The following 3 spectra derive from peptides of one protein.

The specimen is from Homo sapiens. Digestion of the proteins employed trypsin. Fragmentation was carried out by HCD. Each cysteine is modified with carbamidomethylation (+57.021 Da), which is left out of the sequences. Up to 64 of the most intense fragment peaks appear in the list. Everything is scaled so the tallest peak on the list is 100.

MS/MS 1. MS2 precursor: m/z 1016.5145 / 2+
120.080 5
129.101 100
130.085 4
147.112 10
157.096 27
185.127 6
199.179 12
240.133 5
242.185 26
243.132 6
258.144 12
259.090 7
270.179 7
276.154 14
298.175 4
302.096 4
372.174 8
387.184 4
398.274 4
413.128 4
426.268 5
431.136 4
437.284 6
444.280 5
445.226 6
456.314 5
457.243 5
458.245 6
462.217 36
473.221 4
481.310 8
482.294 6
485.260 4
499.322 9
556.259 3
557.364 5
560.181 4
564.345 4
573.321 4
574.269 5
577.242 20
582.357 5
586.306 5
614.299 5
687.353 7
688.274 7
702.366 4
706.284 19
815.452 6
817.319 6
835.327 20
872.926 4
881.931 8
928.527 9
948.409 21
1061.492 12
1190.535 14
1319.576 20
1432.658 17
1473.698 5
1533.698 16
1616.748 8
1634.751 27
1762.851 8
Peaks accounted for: 147.11 = y1, 276.15 = y2, 462.22 = y4, 577.24 = y5, 706.28 = y6, 835.33 = y7, 948.41 = y8, 1061.49 = y9, 1190.54 = y10, 1319.58 = y11, 1432.66 = y12, 1533.70 = y13, 1634.75 = y14, 1762.85 = y15, 881.93 = y15++, 157.10 = b1, 270.18 = b2, 398.27 = b3, 499.32 = b4, 130.09 = y1-NH3, 258.14 = y2-H2O, 387.18 = y3-H2O, 688.27 = y6-H2O, 817.32 = y7-H2O, 1616.75 = y14-H2O, 872.93 = y15-H2O++, 481.31 = b4-H2O, 482.29 = b4-NH3, 582.36 = b5-H2O, 129.10 = a1, 242.19 = a2, 243.13 = internal LE, 259.09 = internal EE, 302.10 = internal EDG, 372.17 = internal LEE, 431.14 = internal EEDG, 444.28 = internal IKTT, 445.23 = internal TTLE, 473.22 = internal TLEE, 485.26 = internal LEEL
Sequence: [+43.0058]-IIKTTLEELLEEDGEEK [fairly high]

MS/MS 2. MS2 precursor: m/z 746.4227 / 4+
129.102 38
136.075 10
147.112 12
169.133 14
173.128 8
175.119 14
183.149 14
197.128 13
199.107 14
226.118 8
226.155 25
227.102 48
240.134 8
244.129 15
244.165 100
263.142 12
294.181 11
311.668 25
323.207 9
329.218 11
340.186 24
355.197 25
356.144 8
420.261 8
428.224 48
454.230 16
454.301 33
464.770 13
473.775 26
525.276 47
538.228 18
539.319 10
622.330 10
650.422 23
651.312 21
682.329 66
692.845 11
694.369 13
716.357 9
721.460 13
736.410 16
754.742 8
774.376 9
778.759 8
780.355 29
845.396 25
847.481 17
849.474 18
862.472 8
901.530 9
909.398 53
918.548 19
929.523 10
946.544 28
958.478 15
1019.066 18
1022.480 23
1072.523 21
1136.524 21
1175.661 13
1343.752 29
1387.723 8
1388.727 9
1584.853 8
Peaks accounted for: 147.11 = y1, 244.17 = y2, 454.30 = y4, 650.42 = y6, 721.46 = y7, 1175.66 = y11, 1343.75 = y13, 849.47 = y16++, 1019.07 = y19++, 428.22 = b3, 525.28 = b4, 263.14 = b4++, 622.33 = b5, 311.67 = b5++, 847.48 = b7, 946.54 = b8, 473.78 = b8++, 754.74 = b20+++, 129.10 = y1-H2O, 226.16 = y2-H2O, 929.52 = b8-NH3, 464.77 = b8-H2O++, 918.55 = a8, 294.18 = internal PVP, 323.21 = internal PPK, 340.19 = internal PEL, 355.20 = internal PEK, 356.14 = internal PEE, 420.26 = internal PPPK
Sequence: [+43.0058]-RVEPPPKVPELPEKPAPEEVAPVPIPK [high]

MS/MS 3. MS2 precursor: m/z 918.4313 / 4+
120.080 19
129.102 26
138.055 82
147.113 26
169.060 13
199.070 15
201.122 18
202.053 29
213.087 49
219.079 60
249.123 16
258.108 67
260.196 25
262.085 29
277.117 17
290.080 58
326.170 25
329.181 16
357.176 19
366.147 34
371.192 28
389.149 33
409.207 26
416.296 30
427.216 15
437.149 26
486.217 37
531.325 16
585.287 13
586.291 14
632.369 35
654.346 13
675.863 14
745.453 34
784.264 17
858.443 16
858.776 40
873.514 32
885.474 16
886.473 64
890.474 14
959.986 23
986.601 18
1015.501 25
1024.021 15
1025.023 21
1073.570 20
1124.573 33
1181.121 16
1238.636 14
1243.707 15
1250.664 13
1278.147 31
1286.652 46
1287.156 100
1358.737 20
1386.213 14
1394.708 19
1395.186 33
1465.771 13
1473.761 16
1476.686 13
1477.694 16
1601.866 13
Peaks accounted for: 147.11 = y1, 260.20 = y2, 416.30 = y3, 531.33 = y4, 632.37 = y5, 745.45 = y6, 873.51 = y7, 986.60 = y8, 1243.71 = y10, 1358.74 = y11, 1473.76 = y12, 1601.87 = y13, 959.99 = y15++, 1024.02 = y16++, 1073.57 = y17++, 1286.65 = y21++, 1394.71 = y23++, 219.08 = b2, 366.15 = b3, 784.26 = b6, 129.10 = y1-H2O, 858.44 = y14-NH3++, 1015.50 = y16-NH3++, 1278.15 = y21-NH3++, 326.17 = internal PDI, 329.18 = internal TVQ, 371.19 = internal QEL, 389.15 = internal CEV, 427.22 = internal PDIT, 437.15 = internal FEC, 486.22 = internal DQEL, 654.35 = internal PDITVQ, 120.08 = imm F, 1287.16 = y21++ 13C
Sequence: AM[+15.9949]FECEVSEPDITVQWMKDDQELQITDRIK [high]

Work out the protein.
Titin (TTN, Q8WZ42).